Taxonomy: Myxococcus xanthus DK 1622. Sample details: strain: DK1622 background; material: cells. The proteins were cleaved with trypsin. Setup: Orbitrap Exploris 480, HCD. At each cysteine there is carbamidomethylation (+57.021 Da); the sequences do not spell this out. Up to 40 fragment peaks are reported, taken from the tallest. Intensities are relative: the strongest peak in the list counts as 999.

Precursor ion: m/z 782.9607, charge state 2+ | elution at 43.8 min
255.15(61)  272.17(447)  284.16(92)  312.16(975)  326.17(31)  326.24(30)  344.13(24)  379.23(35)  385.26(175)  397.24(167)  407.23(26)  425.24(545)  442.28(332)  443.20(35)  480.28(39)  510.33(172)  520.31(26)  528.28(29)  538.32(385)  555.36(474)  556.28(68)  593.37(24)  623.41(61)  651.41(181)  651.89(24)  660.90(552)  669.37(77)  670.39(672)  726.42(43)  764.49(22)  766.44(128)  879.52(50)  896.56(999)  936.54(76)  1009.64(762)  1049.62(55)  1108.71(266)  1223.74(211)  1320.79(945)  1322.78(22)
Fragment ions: 272.17 -> y2 +PR, 385.26 -> y3 +L, 442.28 -> y4 +G, 555.36 -> y5 +L, 670.39 -> y6 +D, 896.56 -> y8 +LL, 1009.64 -> y9 +L, 1108.71 -> y10 +V, 1223.74 -> y11 +D, 1320.79 -> y12 +P, 660.90 -> y12++, 726.42 -> y13++ +M, 556.28 -> b5, 669.37 -> b6 +L, 255.15 -> y2-NH3, 651.89 -> y12-H2O++, 528.28 -> a5, 312.16 -> internal PDV, 326.24 -> internal VLL, 344.13 -> internal MPD, 425.24 -> internal PDVL, 443.20 -> internal MPDV, 538.32 -> internal PDVLL, 651.41 -> internal PDVLLL
Call: LMPDVLLLDLGLPR
P(correct): 0.99
Other contenders: none
PTMs: none | Mass error: +0.6 ppm | Bond coverage: 11 of 13 | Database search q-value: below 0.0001 | Source protein: DNA-binding response regulator, LuxR family (MXAN_4072, Q1D523) | Protein's organism: Myxococcus xanthus | Residues the ladder does not order: P13-R14